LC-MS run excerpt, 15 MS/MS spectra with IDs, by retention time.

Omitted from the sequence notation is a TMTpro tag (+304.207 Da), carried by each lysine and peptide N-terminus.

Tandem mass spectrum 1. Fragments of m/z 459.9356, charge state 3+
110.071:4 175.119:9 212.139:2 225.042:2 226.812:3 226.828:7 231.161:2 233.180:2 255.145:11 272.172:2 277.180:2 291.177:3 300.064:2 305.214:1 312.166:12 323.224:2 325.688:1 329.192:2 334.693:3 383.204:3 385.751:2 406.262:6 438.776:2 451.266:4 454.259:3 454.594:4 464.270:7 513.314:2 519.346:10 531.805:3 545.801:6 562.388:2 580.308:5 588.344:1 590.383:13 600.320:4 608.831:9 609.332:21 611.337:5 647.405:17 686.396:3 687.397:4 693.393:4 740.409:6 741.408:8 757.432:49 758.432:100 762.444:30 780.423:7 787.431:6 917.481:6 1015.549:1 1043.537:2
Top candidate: RHSIEYLR (confidence 0.90)
PTMs: only the fixed ones
Chemical formula: C55[13C]7H101N17[15N]2O16
Theoretical neutral mass: 1376.7849 Da
Mass error: +0.0 ppm
Intensity explained: 16%
Bond coverage: 7 of 7
Peak labels: imm. H (110.071); y1 (175.119); b1^2 (231.161); b2-NH3^2 (291.177); cleaved tag (305.214); b3-NH3^2 (334.693); y3 (451.266); precursor-NH3^3 (454.259); precursor-NH3^3 iso1 (454.594); b5^2 (464.270); b6^2 (545.801); y4 (580.308); y5 (693.393); y6 (780.423); y7 (917.481)

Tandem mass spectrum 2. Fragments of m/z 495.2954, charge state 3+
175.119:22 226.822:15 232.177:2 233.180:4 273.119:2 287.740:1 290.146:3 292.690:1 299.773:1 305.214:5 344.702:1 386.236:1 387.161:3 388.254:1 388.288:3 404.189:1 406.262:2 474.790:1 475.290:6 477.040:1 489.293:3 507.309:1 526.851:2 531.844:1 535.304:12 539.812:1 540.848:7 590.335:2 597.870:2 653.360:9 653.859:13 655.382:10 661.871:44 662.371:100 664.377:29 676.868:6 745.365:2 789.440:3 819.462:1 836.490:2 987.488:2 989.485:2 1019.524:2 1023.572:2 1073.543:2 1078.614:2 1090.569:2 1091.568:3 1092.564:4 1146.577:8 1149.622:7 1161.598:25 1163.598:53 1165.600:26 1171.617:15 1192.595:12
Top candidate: TELKNDR (confidence 0.99)
PTMs: only the fixed ones
Chemical formula: C51[13C]14H112N14[15N]4O20
Theoretical neutral mass: 1482.8651 Da
Mass error: -0.5 ppm
Intensity explained: 18%
Bond coverage: 6 of 6
Peak labels: y1 (175.119); y2-NH3 (273.119); y2 (290.146); cleaved tag (305.214); y3-NH3 (387.161); y3 (404.189); b1 (406.262); y5^2 (475.290); precursor-H2O^3 (489.293); a2 (507.309); b4-H2O^2 (531.844); b2 (535.304); y6^2 (539.812); b4^2 (540.848); b5^2 (597.870); b6^2 (655.382); y4-NH3 (819.462); y4 (836.490); y6 (1078.614)

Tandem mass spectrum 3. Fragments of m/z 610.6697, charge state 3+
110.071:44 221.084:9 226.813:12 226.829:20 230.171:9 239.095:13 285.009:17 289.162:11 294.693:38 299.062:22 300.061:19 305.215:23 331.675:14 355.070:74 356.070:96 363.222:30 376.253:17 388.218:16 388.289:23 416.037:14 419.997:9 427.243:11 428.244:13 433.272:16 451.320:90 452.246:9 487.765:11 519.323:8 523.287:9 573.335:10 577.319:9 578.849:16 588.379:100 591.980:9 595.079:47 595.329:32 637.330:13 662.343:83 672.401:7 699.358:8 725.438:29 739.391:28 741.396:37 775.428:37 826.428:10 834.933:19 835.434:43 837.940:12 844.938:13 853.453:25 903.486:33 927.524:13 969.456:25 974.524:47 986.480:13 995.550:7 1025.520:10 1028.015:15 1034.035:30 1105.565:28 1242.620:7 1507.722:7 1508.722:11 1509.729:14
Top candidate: QNDLQAMHHK (confidence 0.99)
PTMs: only the fixed ones
Chemical formula: C66[13C]14H130N20[15N]4O22S
Theoretical neutral mass: 1828.9863 Da
Mass error: +0.5 ppm
Intensity explained: 41%
Bond coverage: 8 of 9
Peak labels: imm. H (110.071); y2^2 (294.693); cleaved tag (305.215); y3^2 (363.222); b1 (433.272); y1 (451.320); a2 (519.323); y2 (588.379); b3 (662.343); y3 (725.438); b4 (775.428); b5 (903.486); y5 (927.524); b6 (974.524); b7 (1105.565); b8 (1242.620)

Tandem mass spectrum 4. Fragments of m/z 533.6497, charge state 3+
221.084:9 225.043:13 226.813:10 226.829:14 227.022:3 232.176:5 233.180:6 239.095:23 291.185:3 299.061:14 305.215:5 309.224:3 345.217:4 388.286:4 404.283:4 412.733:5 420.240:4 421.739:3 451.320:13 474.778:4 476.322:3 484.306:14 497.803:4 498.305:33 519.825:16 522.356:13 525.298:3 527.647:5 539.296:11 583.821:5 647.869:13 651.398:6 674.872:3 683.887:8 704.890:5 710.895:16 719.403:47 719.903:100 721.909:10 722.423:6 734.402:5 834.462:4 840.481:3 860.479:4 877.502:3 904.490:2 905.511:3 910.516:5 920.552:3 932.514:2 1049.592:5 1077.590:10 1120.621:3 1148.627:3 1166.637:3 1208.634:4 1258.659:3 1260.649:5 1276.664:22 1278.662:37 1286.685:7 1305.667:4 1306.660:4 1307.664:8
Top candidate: LRDTSAEAK (confidence 0.90)
PTMs: only the fixed ones
Chemical formula: C56[13C]14H121N15[15N]4O22
Theoretical neutral mass: 1597.9285 Da
Mass error: -0.7 ppm
Intensity explained: 15%
Bond coverage: 5 of 8
Peak labels: cleaved tag (305.215); b3^2 (345.217); y1 (451.320); b6^2 (474.778); y2 (522.356); precursor-H2O^3 (527.647); b7^2 (539.296); y3 (651.398); b5-NH3 (860.479); b5 (877.502); y6 (910.516); a7 (1049.592); b7 (1077.590); a8 (1120.621); b8 (1148.627)

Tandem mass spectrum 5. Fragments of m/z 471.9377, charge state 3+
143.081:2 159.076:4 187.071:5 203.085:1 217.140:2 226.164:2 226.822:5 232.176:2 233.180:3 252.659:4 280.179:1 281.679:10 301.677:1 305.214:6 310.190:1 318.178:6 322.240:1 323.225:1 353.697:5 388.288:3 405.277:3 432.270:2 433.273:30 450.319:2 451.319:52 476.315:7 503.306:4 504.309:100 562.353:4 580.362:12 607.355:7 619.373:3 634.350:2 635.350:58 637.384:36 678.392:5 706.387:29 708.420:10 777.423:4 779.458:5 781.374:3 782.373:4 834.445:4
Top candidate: QAMAAGEK (confidence 0.99)
PTMs: only the fixed ones
Chemical formula: C48[13C]14H106N12[15N]4O18S
Theoretical neutral mass: 1412.7943 Da
Mass error: -2.1 ppm
Intensity explained: 89%
Bond coverage: 7 of 7
Peak labels: int AA (143.081); int GE-CO (159.076); int GE (187.071); int AM (203.085); y1^2 (226.164); y2-H2O^2 (281.679); cleaved tag (305.214); y3-H2O^2 (310.190); a1 (405.277); b1 (433.273); y1 (451.319); a2 (476.315); b2 (504.309); y2-H2O (562.353); y2 (580.362); a3 (607.355); y3-H2O (619.373); b3 (635.350); y3 (637.384); a4 (678.392); b4 (706.387); y4 (708.420); b5 (777.423); y5 (779.458); b6 (834.445)

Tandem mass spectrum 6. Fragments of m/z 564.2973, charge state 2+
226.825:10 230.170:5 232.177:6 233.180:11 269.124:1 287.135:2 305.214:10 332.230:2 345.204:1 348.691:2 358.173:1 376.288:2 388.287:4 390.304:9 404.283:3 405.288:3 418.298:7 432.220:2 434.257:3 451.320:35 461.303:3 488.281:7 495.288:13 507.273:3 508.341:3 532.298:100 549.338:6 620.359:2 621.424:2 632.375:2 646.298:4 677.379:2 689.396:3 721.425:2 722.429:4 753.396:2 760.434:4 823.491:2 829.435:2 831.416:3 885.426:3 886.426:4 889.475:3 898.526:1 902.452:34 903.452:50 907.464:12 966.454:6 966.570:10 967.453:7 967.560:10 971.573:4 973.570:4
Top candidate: IMM(ox)GAER (confidence 0.90)
PTMs: oxidation on M3
Chemical formula: C40[13C]7H83N11[15N]2O14S2
Theoretical neutral mass: 1126.5799 Da
Mass error: +0.1 ppm
Intensity explained: 35%
Bond coverage: 4 of 6
Peak labels: y2-NH3 (287.135); cleaved tag (305.214); y3-NH3 (358.173); a1 (390.304); b1 (418.298); y4 (432.220); precursor-CH4SO^2 (532.298); b2 (549.338); b3-CH4SO (632.375); y6-CH4SO (646.298); b4-CH4SO (689.396); b4 (753.396); b5-CH4SO (760.434); b6-CH4SO (889.475)

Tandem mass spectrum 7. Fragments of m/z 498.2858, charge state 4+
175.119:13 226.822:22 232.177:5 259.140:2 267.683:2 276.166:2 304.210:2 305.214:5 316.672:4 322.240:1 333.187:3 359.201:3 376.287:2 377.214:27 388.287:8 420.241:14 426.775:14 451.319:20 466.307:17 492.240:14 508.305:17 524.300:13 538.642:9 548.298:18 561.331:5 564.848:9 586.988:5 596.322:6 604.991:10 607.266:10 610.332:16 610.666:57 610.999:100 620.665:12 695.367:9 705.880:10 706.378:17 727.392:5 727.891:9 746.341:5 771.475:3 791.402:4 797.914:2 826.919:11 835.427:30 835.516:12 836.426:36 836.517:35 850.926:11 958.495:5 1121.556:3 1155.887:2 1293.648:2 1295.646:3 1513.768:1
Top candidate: DKYIVRDDTTR (confidence 0.99)
PTMs: only the fixed ones
Chemical formula: C74[13C]14H146N20[15N]4O27
Theoretical neutral mass: 1989.1140 Da
Mass error: +0.0 ppm
Intensity explained: 26%
Bond coverage: 9 of 10
Peak labels: y1 (175.119); y2-NH3 (259.140); y2 (276.166); cleaved tag (305.214); y3-H2O (359.201); y3 (377.214); b1 (420.241); b2^2 (426.775); y4 (492.240); b3^2 (508.305); y10^3 (524.300); b8^3 (538.642); b4^2 (564.848); y5 (607.266); y6-NH3 (746.341); b2-NH3 (835.516); y8-NH3 (958.495); y9-NH3 (1121.556)

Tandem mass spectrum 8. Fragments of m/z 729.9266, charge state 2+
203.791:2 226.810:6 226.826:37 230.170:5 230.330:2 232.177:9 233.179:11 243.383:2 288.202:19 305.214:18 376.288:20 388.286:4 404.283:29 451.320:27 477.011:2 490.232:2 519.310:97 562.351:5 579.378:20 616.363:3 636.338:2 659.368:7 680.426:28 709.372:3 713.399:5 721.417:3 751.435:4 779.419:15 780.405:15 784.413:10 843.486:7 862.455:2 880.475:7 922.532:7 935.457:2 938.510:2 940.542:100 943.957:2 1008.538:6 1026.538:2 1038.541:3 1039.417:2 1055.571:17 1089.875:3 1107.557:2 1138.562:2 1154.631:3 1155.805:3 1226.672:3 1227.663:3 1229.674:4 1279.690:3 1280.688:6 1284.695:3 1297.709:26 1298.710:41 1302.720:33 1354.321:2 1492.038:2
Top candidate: VDPYTQK (confidence 0.99)
PTMs: only the fixed ones
Chemical formula: C54[13C]14H109N11[15N]4O19
Theoretical neutral mass: 1457.8375 Da
Mass error: +0.8 ppm
Intensity explained: 59%
Bond coverage: 6 of 6
Peak labels: cleaved tag (305.214); a1 (376.288); b1 (404.283); y1 (451.320); int PYTQ (490.232); b2 (519.310); y2-NH3 (562.351); y2 (579.378); b3 (616.363); y3 (680.426); precursor-NH3^2 (721.417); a4 (751.435); b4 (779.419); y4 (843.486); b5-H2O (862.455); b5 (880.475); y5-H2O (922.532); y5 (940.542); b6 (1008.538); y6-NH3 (1038.541); y6 (1055.571)

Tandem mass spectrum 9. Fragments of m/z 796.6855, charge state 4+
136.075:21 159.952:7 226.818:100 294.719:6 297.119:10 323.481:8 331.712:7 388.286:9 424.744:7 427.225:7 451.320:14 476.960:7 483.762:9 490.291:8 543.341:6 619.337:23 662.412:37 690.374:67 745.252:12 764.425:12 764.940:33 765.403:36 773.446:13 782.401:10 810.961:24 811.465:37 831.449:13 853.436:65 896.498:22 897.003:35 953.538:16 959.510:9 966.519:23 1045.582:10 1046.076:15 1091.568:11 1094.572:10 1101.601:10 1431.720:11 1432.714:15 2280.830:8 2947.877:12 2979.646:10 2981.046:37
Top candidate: ANEAYLQGQLGNPKGEDQPNK (confidence 0.99)
PTMs: only the fixed ones
Chemical formula: C120[13C]21H226N32[15N]6O44
Theoretical neutral mass: 3182.7142 Da
Mass error: -0.4 ppm
Intensity explained: 56%
Bond coverage: 11 of 20
Peak labels: imm. Y (136.075); y3^2 (331.712); y1 (451.320); b2 (490.291); b3 (619.337); y3 (662.412); b4 (690.374); y4-NH3 (773.446); y9^2 (810.961); y9^2 iso1 (811.465); int PKGED (831.449); b5 (853.436); y11^2 (896.498); y11^2 iso1 (897.003); int PKGEDQ (959.510); b6 (966.519); y14^2 (1045.582); y14^2 iso1 (1046.076); y7 (1091.568); b7 (1094.572); b11-NH3 (1432.714)

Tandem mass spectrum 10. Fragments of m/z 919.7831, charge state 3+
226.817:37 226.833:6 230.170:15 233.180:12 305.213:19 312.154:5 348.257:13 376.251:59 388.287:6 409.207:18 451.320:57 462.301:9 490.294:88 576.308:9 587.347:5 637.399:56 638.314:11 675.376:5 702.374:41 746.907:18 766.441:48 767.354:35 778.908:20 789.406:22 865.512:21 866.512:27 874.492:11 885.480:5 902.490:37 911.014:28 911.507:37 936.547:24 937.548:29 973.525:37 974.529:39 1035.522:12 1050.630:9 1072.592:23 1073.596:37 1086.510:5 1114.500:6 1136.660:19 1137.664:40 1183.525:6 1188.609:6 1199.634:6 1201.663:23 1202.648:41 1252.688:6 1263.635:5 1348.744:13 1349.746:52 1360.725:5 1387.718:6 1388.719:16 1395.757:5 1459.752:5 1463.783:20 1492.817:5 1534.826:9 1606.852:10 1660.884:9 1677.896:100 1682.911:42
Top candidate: MSDEPSYSPPVDIGGVM(ox)VGGTVSR (confidence 0.90)
PTMs: oxidation on M17
Chemical formula: C111[13C]7H190N28[15N]2O41S2
Theoretical neutral mass: 2756.3322 Da
Mass error: -1.7 ppm
Intensity explained: 12%
Bond coverage: 9 of 23
Peak labels: cleaved tag (305.213); y6 (576.308); b3 (638.314); y7 (675.376); y16-CH4SO^2 (746.907); b4 (767.354); y16^2 (778.908); y11 (1035.522); a7 (1086.510); b7 (1114.500); b8-H2O (1183.525); y13-CH4SO (1199.634); y13 (1263.635); y15-CH4SO (1395.757); y15 (1459.752)
Probably mixed in: ANPDSLAVEWK, charge 2, m/z 919.52; its peaks: y1 (451.320); b2 (490.294); b3 (587.347); y2 (637.399); b4 (702.374); y3 (766.441); b5 (789.406); y4 (865.512); b6 (902.490); y5 (936.547); b7 (973.525); b8 (1072.592); y7 (1136.660); y9 (1348.744); b10 (1387.718)

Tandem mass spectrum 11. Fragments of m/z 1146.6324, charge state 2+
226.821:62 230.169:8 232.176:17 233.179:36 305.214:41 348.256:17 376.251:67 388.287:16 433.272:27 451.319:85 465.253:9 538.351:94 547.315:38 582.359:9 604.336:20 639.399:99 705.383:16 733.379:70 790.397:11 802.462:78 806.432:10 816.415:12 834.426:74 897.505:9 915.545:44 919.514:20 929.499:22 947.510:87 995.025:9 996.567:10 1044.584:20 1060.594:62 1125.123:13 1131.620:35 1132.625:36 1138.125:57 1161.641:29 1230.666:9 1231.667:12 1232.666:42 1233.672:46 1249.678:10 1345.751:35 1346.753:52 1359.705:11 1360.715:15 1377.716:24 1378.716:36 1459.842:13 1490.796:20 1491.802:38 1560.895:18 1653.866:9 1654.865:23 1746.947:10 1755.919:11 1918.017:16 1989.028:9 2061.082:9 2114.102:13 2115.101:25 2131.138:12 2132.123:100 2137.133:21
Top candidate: AGNGETILTSELYTSK (confidence 0.99)
PTMs: only the fixed ones
Chemical formula: C88[13C]14H168N20[15N]4O34
Theoretical neutral mass: 2291.2506 Da
Mass error: -0.1 ppm
Intensity explained: 73%
Bond coverage: 15 of 15
Peak labels: cleaved tag (305.214); a1 (348.256); b1 (376.251); b2 (433.272); y1 (451.319); y2 (538.351); b3 (547.315); b4 (604.336); y3 (639.399); a5 (705.383); b5 (733.379); y4 (802.462); a6 (806.432); b6-H2O (816.415); b6 (834.426); y5 (915.545); a7 (919.514); b7-H2O (929.499); b7 (947.510); y6 (1044.584); b8 (1060.594); y7 (1131.620); y7 iso1 (1132.625); precursor-NH3^2 (1138.125); b9 (1161.641); b10-H2O (1230.666); b10-H2O iso1 (1231.667); y8 (1232.666); y8 iso1 (1233.672); y9 (1345.751); y9 iso1 (1346.753); b11-H2O (1359.705); b11-H2O iso1 (1360.715); b11 (1377.716); b11 iso1 (1378.716); b12 (1490.796); b13 (1653.866)

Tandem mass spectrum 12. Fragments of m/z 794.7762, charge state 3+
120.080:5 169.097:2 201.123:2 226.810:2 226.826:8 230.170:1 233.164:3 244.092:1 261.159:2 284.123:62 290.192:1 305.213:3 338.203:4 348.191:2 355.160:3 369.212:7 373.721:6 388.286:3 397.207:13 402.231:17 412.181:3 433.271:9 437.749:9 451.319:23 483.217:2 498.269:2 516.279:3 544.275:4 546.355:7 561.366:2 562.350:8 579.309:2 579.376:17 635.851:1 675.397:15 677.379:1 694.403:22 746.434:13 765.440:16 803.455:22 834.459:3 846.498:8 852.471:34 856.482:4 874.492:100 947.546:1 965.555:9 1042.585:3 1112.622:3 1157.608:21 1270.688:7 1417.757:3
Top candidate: QIEAGAPADLFISADQK (confidence 0.99)
PTMs: only the fixed ones
Chemical formula: C94[13C]14H174N22[15N]4O33
Theoretical neutral mass: 2381.3088 Da
Mass error: -0.8 ppm
Intensity explained: 87%
Bond coverage: 15 of 16
Peak labels: imm. F (120.080); int AP (169.097); int IS (201.123); int LF-CO (233.164); int DQ (244.092); int LF (261.159); int PAD (284.123); y2^2 (290.192); cleaved tag (305.213); int FIS (348.191); int APAD (355.160); int PADL (397.207); b1 (433.271); y1 (451.319); int PADLF (544.275); b2 (546.355); y2-H2O (561.366); y2-NH3 (562.350); y2 (579.376); b3 (675.397); y3-NH3 (677.379); y3 (694.403); b4 (746.434); y4 (765.440); b5 (803.455); y5-H2O (834.459); a6 (846.498); y5 (852.471); b6-H2O (856.482); b6 (874.492); y6-H2O (947.546); y6 (965.555); b8 (1042.585); y7 (1112.622); b9 (1157.608); b10 (1270.688); b11 (1417.757)

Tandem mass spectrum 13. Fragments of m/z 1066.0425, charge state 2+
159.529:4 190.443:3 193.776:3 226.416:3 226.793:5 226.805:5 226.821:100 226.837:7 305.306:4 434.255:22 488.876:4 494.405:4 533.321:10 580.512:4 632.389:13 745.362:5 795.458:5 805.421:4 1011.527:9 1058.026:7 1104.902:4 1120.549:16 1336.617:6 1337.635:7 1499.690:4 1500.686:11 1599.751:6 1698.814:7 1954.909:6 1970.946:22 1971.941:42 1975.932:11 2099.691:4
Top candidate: EVVYTDWEQVANFAR (confidence 0.90)
PTMs: only the fixed ones
Chemical formula: C91[13C]7H144N22[15N]2O29
Theoretical neutral mass: 2130.0707 Da
Mass error: -0.1 ppm
Intensity explained: 24%
Bond coverage: 6 of 14
Peak labels: b1 (434.255); b2 (533.321); b3 (632.389); b4 (795.458); y7 (805.421); b6 (1011.527); y9 (1120.549); y11 (1336.617); y12 (1499.690)

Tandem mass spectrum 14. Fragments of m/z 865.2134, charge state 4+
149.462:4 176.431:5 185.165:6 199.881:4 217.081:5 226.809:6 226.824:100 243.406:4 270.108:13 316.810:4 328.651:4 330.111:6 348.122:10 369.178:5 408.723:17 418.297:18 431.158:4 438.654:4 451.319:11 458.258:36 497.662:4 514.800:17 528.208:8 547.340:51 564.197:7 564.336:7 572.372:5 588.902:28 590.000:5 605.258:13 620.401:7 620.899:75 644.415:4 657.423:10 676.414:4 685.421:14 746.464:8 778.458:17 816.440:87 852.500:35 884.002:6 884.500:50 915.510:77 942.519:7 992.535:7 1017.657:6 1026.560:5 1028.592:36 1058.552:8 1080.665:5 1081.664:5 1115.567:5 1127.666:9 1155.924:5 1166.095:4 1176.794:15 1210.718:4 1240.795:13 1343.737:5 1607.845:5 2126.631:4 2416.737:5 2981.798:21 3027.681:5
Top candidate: IEPGDVLVTDMTDPDWEPIM(ox)KK (confidence 0.99)
PTMs: oxidation on M20
Chemical formula: C136[13C]21H252N28[15N]6O47S2
Theoretical neutral mass: 3456.8342 Da
Mass error: -2.8 ppm
Intensity explained: 64%
Bond coverage: 15 of 21
Peak labels: int TD (217.081); int PGD (270.108); int TDM-H2O (330.111); int TDM (348.122); int PGDV (369.178); b1 (418.297); int DWE (431.158); y1 (451.319); int PDWE (528.208); b2 (547.340); y4^2 (572.372); y5-CH4SO^2 (588.902); y9^3 (590.000); y5^2 (620.899); y6-H2O^2 (676.414); y6^2 (685.421); y7-CH4SO^2 (746.464); y7^2 (778.458); b5 (816.440); y9-CH4SO^2 (852.500); y9^2 (884.500); b6 (915.510); y11^2 (992.535); b7 (1028.592); y13^2 (1115.567); b8 (1127.666); y14^2 (1166.095); y5-CH4SO (1176.794); y5 (1240.795); b10 (1343.737)

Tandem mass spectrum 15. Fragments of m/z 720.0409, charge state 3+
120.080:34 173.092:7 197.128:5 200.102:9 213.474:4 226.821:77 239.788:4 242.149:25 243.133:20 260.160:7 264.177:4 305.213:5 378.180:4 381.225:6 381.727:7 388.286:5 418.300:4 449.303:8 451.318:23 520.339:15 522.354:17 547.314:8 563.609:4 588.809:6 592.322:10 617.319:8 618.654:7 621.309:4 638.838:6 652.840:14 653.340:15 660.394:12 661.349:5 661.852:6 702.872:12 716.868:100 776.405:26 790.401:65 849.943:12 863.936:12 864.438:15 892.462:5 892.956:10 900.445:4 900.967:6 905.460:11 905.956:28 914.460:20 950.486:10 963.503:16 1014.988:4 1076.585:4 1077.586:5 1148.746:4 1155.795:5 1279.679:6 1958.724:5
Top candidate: TADEALRDGAQFFTAQL (confidence 0.99)
PTMs: only the fixed ones
Chemical formula: C89[13C]7H149N23[15N]2O31
Theoretical neutral mass: 2157.1027 Da
Mass error: -0.8 ppm
Intensity explained: 50%
Bond coverage: 9 of 16
Peak labels: imm. F (120.080); int TA (173.092); int AQ (200.102); y2-H2O (242.149); y2-NH3 (243.133); y2 (260.160); cleaved tag (305.213); a2 (449.303); b8^2 (588.809); b3 (592.322); b9^2 (617.319); b10^2 (652.840); b10^2 iso1 (653.340); b11^2 (716.868); b12^2 (790.401); b13^2 (863.936); b13^2 iso1 (864.438); b14-H2O^2 (905.460); b14^2 (914.460)

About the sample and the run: Digestion of the proteins employed trypsin. Instrument: Orbitrap Fusion Lumos.